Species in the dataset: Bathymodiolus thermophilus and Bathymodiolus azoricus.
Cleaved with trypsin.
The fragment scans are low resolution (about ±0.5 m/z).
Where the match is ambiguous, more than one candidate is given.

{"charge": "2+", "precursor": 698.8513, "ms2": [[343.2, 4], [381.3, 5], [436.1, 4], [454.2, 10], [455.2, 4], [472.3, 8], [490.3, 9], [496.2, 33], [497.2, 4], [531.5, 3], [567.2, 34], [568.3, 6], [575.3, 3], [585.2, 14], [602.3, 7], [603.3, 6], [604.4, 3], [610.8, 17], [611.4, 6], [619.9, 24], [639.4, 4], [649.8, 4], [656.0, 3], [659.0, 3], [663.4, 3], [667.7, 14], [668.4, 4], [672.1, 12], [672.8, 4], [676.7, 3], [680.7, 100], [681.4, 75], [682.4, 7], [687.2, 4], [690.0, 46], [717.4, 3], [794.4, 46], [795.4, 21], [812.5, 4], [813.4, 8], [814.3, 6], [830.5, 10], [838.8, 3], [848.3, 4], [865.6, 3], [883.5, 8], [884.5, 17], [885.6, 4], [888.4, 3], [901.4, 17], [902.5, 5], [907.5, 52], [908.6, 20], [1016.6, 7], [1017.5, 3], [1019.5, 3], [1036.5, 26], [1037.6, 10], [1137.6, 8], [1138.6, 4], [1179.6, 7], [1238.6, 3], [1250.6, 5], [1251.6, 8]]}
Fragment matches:
- 381.3: y3+
- 496.2: y4+
- 567.2: y5+
- 794.4: y7+
- 907.5: y8+
- 454.2: y8++
- 1036.5: y9+
- 1137.6: y10+
- 1238.6: y11+
- 619.9: y11++
- 490.3: b5+
- 603.3: b6+
- 717.4: b7+
- 830.5: b8+
- 901.4: b9+
- 1016.6: b10+
- 1179.6: b11+
- 1250.6: b12+
- 663.4: y6-NH3+
- 1019.5: y9-NH3+
- 610.8: y11-H2O++
- 343.2: b4-H2O+
- 472.3: b5-H2O+
- 812.5: b8-H2O+
- 813.4: b8-NH3+
- 883.5: b9-H2O+
- 884.5: b9-NH3+
- 575.3: a6+
- 690.0: prec-H2O++
- 497.2: y4+ isotope
- 568.3: y5+ isotope
- 604.4: b6+ isotope
- 795.4: y7+ isotope
- 885.6: b9-NH3+ isotope
- 902.5: b9+ isotope
- 908.6: y8+ isotope
- 1017.5: b10+ isotope
- 1037.6: y9+ isotope
- 1138.6: y10+ isotope
Match: GTTTELNLADYAK
Probability correct: 99%
Formula: C60H97N15O23
Intensity explained: 63%
Backbone bonds with an ion: 11 of 12
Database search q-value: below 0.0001
Neutral mass: 1395.688 Da
Residues the ladder does not order: G1-T2